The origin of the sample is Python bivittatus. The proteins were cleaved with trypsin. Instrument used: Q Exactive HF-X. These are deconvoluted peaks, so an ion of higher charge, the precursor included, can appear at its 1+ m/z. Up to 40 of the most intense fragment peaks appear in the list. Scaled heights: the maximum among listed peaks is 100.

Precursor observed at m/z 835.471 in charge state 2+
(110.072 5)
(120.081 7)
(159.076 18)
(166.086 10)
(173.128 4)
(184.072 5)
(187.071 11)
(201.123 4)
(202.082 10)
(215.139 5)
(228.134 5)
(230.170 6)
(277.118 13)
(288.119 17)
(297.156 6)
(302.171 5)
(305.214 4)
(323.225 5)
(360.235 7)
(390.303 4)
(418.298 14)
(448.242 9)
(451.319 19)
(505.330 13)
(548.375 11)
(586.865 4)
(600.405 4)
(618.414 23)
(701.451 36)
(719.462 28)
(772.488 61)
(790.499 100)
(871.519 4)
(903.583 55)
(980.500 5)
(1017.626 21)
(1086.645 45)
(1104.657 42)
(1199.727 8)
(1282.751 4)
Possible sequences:
1) [TMTpro]-LSITALNSLTGEF (99%)
Theoretical neutral mass: 1668.9259 Da
Bonds covered: 9 of 12
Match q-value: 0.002
Source protein: Creatine kinase M-type (CKM, A0A9F2QYM1)
Protein's organism: Python bivittatus
Termini: one end was not made by the enzyme
Peak assignments: {"166.09": "y1", "418.30": "b1", "505.33": "b2", "618.41": "b3", "719.46": "b4", "790.50": "b5", "903.58": "b6", "1017.63": "b7", "1104.66": "b8", "277.12": "y2-H2O", "600.41": "b3-H2O", "701.45": "b4-H2O", "772.49": "b5-H2O", "1086.65": "b8-H2O", "1199.73": "b9-H2O", "390.30": "a1", "159.08": "int(TG)", "173.13": "int(SI-CO)", "184.07": "int(NS-H2O)", "187.07": "int(GE)", "201.12": "int(SI)", "202.08": "int(NS)", "215.14": "int(IT)", "228.13": "int(LN)", "288.12": "int(TGE)", "302.17": "int(SIT)", "120.08": "F immonium", "305.21": "whole tag"}